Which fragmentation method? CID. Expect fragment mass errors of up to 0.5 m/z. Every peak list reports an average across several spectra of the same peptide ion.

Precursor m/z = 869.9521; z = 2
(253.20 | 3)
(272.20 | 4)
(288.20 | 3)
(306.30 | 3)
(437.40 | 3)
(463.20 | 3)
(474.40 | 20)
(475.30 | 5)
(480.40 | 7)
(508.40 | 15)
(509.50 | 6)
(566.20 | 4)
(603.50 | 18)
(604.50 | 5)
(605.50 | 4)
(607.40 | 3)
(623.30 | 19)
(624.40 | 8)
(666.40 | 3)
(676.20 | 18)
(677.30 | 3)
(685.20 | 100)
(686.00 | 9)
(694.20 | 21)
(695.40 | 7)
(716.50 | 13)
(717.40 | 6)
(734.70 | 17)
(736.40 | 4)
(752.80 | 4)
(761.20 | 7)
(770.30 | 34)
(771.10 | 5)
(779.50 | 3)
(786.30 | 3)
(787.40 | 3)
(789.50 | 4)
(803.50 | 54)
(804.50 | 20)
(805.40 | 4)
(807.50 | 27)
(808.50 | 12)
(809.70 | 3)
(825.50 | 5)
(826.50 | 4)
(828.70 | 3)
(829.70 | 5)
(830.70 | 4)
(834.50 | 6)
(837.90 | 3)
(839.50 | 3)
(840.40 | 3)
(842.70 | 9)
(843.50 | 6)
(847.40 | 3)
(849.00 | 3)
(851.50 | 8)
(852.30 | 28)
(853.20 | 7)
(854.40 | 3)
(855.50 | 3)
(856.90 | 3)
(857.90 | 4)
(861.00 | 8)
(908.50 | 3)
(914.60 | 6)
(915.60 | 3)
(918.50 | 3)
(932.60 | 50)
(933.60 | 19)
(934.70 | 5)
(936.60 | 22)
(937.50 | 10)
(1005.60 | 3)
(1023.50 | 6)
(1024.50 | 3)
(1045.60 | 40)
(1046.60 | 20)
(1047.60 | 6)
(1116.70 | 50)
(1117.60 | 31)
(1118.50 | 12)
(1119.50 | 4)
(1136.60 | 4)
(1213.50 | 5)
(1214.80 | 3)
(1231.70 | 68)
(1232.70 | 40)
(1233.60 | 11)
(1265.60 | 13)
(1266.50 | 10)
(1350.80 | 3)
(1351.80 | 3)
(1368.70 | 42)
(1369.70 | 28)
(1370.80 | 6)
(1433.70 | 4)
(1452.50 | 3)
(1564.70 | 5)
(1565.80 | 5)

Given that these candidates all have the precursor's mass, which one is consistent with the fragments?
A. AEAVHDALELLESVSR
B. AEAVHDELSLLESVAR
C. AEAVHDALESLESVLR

Candidate C: AEAVHDALESLESVLR. Count the b and y ions that match: 17 for A, 14 for B and 25 for C.

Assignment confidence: 99%
Peak annotations: 272.20 = b3, 288.20 = y2, 474.40 = y4, 475.30 = y4 isotope, 480.40 = a5, 508.40 = b5, 509.50 = b5 isotope, 603.50 = y5, 604.50 = y5 isotope, 623.30 = b6, 624.40 = b6 isotope, 666.40 = a7, 685.20 = y12^2, 694.20 = b7, 716.50 = y6, 717.40 = y6 isotope, 734.70 = y13^2, 770.30 = y14^2, 779.50 = a8, 789.50 = b8-18, 803.50 = y7, 804.50 = y7 isotope, 807.50 = b8, 808.50 = b8 isotope, 834.50 = y15^2, 861.00 = precursor-18^2, 908.50 = a9, 914.60 = y8-18, 918.50 = b9-18, 932.60 = y8, 933.60 = y8 isotope, 936.60 = b9, 937.50 = b9 isotope, 1005.60 = b10-18, 1023.50 = b10, 1024.50 = b10 isotope, 1045.60 = y9, 1046.60 = y9 isotope, 1116.70 = y10, 1117.60 = y10 isotope, 1136.60 = b11, 1231.70 = y11, 1232.70 = y11 isotope, 1265.60 = b12, 1266.50 = b12 isotope, 1350.80 = y12-18, 1351.80 = y12-17, 1368.70 = y12, 1369.70 = y12 isotope, 1433.70 = b14-18